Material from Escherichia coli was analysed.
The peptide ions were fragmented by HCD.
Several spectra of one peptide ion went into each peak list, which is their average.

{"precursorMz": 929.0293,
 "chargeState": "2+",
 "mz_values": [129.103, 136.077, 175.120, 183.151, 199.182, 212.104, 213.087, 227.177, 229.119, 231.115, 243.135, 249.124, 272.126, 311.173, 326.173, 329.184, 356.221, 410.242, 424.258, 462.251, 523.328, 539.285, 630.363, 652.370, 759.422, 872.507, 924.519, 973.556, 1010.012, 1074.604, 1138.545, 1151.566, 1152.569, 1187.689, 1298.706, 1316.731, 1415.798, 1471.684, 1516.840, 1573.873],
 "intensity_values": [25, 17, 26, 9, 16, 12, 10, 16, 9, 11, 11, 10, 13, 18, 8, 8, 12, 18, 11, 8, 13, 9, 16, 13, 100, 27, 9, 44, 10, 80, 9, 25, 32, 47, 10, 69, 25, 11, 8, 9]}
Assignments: 175.120 y1 +R, 462.251 y4 +GMV, 759.422 y7 +PSL, 872.507 y8 +L, 973.556 y9 +T, 1074.604 y10 +T, 1187.689 y11 +L, 1316.731 y12 +E, 1415.798 y13 +V, 1516.840 y14 +T, 1573.873 y15 +G, 424.258 b5-H2O, 523.328 b6-H2O, 652.370 b7-H2O, 229.119 int. VE, 231.115 int. MV, 243.135 int. EL, 329.184 int. GLGT
Sequence: IGLGTVELTTLPSLGMVR 99%
Modifications: none; Molecular formula: C82H145N21O25S; Monoisotopic mass: 1856.0441 Da; Order taken from the database: I1-L3, P12-L14, G15-V17